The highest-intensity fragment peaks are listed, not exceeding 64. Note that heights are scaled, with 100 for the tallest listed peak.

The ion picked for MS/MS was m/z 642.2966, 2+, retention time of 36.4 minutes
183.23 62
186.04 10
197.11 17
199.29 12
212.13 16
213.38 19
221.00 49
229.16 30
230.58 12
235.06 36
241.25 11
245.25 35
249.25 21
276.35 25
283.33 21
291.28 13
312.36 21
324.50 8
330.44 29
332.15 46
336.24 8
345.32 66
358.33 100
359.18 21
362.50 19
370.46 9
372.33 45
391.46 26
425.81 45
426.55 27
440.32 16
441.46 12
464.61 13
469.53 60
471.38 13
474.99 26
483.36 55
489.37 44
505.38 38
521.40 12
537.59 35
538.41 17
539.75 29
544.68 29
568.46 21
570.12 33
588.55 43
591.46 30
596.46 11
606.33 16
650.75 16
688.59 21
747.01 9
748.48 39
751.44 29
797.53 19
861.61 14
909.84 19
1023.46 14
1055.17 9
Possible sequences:
  LDEEFLNM(+15.99)EK	98%
Mods: oxidation on M8 | Theoretical neutral mass: 1282.5751 Da | Share of listed intensity explained: 18% | Organism: Mus musculus
Fragment matches: y2 at 276.35; y4 at 537.59; y6 at 797.53; b2 at 229.16; b3 at 358.33; b7 at 861.61; a3 at 330.44; b3 M+1 at 359.18; y4 M+1 at 538.41

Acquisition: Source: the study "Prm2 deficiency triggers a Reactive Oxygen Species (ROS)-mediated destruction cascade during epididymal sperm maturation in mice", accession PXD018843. This one is from Mus musculus. Protease: trypsin. MS2 spectra: CID, acquired on LTQ Orbitrap Elite. The fragment scans are low resolution (about ±0.5 m/z).